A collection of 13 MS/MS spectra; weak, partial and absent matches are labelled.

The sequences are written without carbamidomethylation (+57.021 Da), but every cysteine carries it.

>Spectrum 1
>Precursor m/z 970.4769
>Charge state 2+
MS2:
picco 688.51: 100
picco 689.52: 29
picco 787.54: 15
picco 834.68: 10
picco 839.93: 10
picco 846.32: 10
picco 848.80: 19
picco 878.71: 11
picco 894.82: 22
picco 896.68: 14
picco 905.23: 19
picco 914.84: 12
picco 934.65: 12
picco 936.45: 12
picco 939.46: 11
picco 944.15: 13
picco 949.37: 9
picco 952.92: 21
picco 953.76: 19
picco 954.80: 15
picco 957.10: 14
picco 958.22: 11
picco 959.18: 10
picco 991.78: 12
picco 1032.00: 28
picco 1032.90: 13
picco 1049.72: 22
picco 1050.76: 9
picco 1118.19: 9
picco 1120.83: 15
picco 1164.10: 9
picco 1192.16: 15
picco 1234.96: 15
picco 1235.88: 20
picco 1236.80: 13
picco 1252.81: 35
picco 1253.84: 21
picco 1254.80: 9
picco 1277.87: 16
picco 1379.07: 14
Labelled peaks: y6 688.51, y7 787.54, y8 934.65, y9 1049.72, b12 1252.81, y6 13C 689.52, y9 13C 1050.76, b12 13C 1253.84
Candidate peptides:
1) SGTGM(+15.99)ITNLDFVPEVSTR 90%
Theoretical neutral mass: 1938.9357 Da
Precursor mass error: +1.8 ppm
Neutral mass: 1938.939 Da

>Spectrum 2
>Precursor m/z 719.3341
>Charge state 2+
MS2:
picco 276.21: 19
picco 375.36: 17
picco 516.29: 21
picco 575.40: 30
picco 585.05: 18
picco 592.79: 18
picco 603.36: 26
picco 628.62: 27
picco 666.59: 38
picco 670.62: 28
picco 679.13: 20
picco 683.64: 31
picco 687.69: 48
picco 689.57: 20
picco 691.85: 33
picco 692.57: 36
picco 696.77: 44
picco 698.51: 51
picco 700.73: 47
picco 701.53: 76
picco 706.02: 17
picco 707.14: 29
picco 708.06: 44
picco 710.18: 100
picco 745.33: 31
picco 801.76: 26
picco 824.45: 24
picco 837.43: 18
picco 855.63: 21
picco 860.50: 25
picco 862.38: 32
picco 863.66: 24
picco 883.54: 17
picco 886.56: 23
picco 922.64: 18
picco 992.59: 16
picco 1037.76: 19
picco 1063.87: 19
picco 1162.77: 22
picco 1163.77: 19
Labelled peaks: y2 276.21, y3 375.36, y5 575.40, y8 922.64, y9 1037.76, y11++ 628.62, b5 516.29, b6 603.36, b9 992.59, b11 1162.77, parent-H2O++ 710.18, b11 13C 1163.77
Candidate peptides:
1) (-17.03)-QAAM(+15.99)DSLFEAVEK 99%
Theoretical neutral mass: 1436.6493 Da
Precursor mass error: +3.0 ppm
Neutral mass: 1436.654 Da

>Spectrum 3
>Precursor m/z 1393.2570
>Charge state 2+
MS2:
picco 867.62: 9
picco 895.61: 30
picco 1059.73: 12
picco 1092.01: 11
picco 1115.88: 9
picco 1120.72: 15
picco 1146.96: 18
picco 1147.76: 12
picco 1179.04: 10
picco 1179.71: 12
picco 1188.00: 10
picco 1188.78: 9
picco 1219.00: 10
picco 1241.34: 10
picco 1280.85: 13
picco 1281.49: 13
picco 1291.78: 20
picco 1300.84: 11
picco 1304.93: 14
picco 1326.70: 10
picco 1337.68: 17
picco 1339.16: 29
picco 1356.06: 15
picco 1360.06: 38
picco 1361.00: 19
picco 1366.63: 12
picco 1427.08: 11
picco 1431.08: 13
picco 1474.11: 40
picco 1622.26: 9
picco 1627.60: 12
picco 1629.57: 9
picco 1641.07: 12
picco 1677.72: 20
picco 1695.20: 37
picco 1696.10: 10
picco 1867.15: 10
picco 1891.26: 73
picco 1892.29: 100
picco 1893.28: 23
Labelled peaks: y10 1146.96, y13 1360.06, y14 1431.08, y16 1695.20, y18 1891.26, y22++ 1188.00, b10 1092.01, b12 1356.06, b13 1427.08, y22-H2O++ 1179.04, y13 13C 1361.00, y16 13C 1696.10, y18 13C 1892.29
Candidate peptides:
1) ILGQWSPIPVTYAGGVTSLEDLDLIK 60%
Neutral mass: 2784.499 Da

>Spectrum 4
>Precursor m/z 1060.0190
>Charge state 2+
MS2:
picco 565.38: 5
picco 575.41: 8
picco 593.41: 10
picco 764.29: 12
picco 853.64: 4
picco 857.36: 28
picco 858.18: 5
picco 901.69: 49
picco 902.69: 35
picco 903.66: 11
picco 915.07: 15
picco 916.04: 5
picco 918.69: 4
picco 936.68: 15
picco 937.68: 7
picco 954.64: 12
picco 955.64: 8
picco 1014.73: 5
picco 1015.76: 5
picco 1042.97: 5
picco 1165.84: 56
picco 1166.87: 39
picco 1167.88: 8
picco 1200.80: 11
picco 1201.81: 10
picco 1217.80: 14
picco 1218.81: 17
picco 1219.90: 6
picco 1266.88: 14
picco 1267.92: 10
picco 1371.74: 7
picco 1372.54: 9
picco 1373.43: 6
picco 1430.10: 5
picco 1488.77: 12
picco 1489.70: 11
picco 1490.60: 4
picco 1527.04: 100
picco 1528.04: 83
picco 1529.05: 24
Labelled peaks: y10 1165.84, y11 1266.88, y12 1430.10, y13 1527.04, y13++ 764.29, y14++ 857.36, b5 593.41, b7 853.64, b8 954.64, b5-H2O 575.41, b8-H2O 936.68, a5 565.38, b8-H2O 13C 937.68, b8 13C 955.64, y10 13C 1166.87, y11 13C 1267.92, y13 13C 1528.04
Candidate peptides:
1) VGSYWPYTPSSQMLYALR 90%
Theoretical neutral mass: 2118.0244 Da
Precursor mass error: -0.5 ppm
Neutral mass: 2118.023 Da

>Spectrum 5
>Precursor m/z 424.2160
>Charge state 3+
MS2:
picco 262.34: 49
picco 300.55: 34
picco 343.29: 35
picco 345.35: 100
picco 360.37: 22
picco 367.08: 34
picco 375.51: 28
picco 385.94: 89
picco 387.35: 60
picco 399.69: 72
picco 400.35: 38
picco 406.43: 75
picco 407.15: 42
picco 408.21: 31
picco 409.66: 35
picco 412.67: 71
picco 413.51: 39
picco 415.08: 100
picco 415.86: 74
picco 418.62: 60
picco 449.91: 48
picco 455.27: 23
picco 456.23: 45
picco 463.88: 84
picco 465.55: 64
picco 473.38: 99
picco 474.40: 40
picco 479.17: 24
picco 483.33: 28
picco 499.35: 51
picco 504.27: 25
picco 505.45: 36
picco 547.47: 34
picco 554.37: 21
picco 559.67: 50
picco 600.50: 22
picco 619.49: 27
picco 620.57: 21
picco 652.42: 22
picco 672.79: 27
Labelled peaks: none made
Candidate peptides: no confident match
Neutral mass: 1269.626 Da

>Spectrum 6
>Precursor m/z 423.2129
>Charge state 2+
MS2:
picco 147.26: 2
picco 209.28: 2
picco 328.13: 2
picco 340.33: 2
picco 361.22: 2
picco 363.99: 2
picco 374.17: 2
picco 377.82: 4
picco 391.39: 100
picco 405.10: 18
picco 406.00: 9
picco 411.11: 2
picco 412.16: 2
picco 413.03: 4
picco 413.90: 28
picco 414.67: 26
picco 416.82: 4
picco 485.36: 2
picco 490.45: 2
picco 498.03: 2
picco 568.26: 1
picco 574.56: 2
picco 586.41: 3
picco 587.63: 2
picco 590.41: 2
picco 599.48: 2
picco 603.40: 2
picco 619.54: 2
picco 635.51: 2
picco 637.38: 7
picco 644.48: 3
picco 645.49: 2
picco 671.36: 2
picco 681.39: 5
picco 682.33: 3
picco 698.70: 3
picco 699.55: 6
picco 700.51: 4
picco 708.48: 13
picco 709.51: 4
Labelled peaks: y1 147.26, y3 361.22, y4 490.45, y5 637.38, y6 708.48, b5 586.41, b6 699.55, b6-H2O 681.39, y6 13C 709.51
Candidate peptides:
1) HAM(+15.99)ETLK 95%
Theoretical neutral mass: 844.4113 Da
Precursor mass error: -0.0 ppm
Neutral mass: 844.411 Da

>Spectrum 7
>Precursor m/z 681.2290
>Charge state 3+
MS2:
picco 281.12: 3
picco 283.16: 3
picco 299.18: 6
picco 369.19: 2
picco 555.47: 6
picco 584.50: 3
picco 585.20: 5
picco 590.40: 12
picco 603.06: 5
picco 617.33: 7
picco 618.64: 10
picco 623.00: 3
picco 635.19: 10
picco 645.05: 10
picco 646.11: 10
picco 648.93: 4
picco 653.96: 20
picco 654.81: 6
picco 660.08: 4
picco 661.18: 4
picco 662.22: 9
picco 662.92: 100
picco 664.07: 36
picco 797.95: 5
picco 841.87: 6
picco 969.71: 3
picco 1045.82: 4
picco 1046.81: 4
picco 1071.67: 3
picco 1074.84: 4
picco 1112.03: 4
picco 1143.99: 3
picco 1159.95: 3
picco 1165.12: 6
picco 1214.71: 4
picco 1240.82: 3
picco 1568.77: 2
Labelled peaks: none made
Candidate peptides: none found
Neutral mass: 2040.665 Da

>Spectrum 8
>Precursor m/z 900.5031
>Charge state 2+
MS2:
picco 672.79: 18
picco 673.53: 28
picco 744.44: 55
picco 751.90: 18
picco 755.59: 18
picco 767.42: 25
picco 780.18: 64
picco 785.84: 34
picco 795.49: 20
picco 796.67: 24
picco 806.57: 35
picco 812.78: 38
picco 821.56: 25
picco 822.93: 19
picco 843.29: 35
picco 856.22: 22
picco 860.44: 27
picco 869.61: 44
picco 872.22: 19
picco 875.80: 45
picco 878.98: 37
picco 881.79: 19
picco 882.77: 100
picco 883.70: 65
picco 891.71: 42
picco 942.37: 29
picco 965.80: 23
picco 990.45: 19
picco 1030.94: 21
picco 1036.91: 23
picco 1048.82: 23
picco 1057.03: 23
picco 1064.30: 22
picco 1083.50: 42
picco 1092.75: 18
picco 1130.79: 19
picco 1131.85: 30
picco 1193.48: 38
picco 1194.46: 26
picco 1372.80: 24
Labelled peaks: none made
Candidate peptides: unknown
Neutral mass: 1798.992 Da

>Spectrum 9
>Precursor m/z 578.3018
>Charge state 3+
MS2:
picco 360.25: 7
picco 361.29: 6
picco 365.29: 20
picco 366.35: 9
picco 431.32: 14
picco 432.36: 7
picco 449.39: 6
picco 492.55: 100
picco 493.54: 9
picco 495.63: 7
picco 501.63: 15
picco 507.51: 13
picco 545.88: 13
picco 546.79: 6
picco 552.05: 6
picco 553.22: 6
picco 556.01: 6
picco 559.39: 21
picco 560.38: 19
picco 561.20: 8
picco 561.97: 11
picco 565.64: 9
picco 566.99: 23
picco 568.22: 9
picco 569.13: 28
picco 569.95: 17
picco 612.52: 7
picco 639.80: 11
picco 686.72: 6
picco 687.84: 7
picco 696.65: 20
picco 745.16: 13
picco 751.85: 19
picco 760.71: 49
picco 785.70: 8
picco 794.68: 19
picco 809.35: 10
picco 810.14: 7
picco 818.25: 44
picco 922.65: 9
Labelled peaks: none made
Candidate peptides: unassigned
Neutral mass: 1731.884 Da

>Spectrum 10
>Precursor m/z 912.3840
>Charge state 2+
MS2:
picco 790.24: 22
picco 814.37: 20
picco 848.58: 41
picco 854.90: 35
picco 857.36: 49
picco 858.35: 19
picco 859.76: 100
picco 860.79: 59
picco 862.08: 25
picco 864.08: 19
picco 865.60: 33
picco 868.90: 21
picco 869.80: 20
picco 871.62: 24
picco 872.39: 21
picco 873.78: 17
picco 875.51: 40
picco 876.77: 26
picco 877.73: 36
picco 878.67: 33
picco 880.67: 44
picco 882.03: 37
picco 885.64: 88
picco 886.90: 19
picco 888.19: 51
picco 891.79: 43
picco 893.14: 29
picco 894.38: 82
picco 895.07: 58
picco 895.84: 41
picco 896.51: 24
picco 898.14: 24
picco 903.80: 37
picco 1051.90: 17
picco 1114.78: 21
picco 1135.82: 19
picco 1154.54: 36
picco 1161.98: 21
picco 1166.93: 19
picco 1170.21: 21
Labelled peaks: y10 1154.54, parent-H2O++ 903.80
Candidate peptides:
1) YCDGSSFNSDVANPYK 50%
Neutral mass: 1822.753 Da

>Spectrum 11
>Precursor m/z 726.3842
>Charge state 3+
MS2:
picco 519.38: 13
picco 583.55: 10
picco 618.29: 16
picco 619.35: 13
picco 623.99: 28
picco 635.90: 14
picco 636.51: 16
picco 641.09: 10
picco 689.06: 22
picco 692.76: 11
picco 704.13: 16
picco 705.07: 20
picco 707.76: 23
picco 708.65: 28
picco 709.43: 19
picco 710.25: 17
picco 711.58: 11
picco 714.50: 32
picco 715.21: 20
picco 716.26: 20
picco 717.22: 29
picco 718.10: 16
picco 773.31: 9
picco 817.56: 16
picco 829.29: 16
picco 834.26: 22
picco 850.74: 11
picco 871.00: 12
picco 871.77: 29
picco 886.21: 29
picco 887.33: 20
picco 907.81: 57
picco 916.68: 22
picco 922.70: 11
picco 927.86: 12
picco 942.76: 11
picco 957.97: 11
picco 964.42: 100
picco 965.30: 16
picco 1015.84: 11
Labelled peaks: y11++ 641.09, y15++ 834.26, y16++ 907.81, y17++ 964.42
Candidate peptides:
1) LHLFSLGEDGLHQEALLER 50%
Neutral mass: 2176.131 Da

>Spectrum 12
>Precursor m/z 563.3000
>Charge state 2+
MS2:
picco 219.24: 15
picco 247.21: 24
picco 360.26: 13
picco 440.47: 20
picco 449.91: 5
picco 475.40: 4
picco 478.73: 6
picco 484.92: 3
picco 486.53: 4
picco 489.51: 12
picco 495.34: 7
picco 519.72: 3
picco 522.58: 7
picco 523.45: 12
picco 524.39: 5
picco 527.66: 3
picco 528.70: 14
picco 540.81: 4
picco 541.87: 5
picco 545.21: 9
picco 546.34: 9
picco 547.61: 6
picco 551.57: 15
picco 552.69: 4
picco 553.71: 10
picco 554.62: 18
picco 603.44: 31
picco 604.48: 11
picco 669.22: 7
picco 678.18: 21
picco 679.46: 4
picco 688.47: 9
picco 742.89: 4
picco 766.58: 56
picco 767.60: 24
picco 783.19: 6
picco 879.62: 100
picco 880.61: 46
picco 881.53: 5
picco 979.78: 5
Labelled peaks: y5 546.34, y6 603.44, y7 766.58, y8 879.62, y8++ 440.47, b2 247.21, b3 360.26, b4 523.45, b9 979.78, a2 219.24, a4 495.34, parent-H2O++ 554.62, b4 13C 524.39, y6 13C 604.48, y7 13C 767.60, y8 13C 880.61
Candidate peptides:
1) FVIYGDGNIK 90%
Theoretical neutral mass: 1124.5866 Da
Precursor mass error: -1.0 ppm
Neutral mass: 1124.585 Da

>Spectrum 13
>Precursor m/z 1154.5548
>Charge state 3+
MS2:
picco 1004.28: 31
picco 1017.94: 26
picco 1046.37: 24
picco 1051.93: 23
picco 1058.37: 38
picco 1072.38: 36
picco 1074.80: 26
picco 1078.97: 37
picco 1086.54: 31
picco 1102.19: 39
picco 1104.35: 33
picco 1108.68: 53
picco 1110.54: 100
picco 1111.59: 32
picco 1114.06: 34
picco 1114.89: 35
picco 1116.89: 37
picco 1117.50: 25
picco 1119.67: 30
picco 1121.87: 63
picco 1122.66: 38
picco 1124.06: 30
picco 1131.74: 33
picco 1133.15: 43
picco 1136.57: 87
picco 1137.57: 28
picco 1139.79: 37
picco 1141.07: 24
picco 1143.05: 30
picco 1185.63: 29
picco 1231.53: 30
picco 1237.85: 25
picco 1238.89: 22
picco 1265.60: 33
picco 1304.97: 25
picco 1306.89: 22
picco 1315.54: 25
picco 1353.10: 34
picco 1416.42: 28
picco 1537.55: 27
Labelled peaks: none made
Candidate peptides: no confident match
Neutral mass: 3460.643 Da

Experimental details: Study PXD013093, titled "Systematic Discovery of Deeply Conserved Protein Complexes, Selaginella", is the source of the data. Sample origin: Selaginella moellendorffii. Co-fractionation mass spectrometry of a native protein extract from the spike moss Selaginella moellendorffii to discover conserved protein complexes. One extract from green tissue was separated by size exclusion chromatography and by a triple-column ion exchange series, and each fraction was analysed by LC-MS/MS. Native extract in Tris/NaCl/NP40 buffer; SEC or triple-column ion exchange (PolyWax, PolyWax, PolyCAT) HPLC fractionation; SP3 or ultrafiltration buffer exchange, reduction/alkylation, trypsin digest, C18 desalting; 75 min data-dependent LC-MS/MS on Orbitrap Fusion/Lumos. Protein digestion was performed with trypsin. The spectra were recorded on Orbitrap Fusion Lumos. Fragment masses are of low resolution, good to about 0.5 m/z.